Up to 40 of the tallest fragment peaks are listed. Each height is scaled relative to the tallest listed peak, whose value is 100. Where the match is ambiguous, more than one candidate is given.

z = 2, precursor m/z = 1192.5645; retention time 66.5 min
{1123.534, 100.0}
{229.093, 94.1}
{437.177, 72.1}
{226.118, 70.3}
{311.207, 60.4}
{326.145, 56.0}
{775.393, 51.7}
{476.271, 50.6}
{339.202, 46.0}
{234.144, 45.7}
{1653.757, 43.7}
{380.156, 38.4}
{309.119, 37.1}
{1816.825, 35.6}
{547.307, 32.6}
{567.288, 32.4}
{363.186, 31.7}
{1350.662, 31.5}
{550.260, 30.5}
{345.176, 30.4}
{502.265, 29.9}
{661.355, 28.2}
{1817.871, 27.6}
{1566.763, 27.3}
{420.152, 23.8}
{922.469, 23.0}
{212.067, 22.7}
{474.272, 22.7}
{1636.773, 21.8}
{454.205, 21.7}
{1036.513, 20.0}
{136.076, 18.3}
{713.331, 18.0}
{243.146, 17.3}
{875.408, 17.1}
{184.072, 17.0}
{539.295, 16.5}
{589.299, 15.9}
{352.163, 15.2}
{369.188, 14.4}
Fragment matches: 136.076 [immonium Y], 212.067 [b2-17], 226.118 [internal PAG], 229.093 [b2], 234.144 [y2], 309.119 [b3-17], 326.145 [b3], 339.202 [internal PAGL], 345.176 [y3-18], 363.186 [y3], 380.156 [b4-17], 437.177 [b5-17], 454.205 [b5], 476.271 [y4], 502.265 [internal PAGLY], 539.295 [a6], 547.307 [y5], 550.260 [b6-17], 567.288 [b6], 589.299 [internal PAGLYS], 661.355 [y6], 713.331 [b7-17], 775.393 [y7], 922.469 [y8], 1036.513 [y9], 1123.534 [y10], 1350.662 [y12], 1653.757 [y15], 1816.825 [y16]
Best candidate: NNPAGLYSSENISNFNNALESK at M+1
Conf.: 0.90
Calculated mass: 2382.1088 Da
Share of listed intensity explained: 81%
Bond coverage: 15 of 21
Source protein: PDZ and LIM domain protein 1 (PDLIM1, O00151)
Species: Homo sapiens
Observed mass: 2383.114 Da (M+1 peak)
Residues whose order the peaks leave open: A4-G5, S8-E10, N11-I12, S21-K22

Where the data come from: The origin of the sample is Homo sapiens. Experimental condition: clinical group: histologically normal; time: adult; material: platelets; extract: SDS-PAGE gel protein fractionation; method: gel fractionation, LTQ Orbitrap Elite; fraction: 19. Fragmentation: HCD.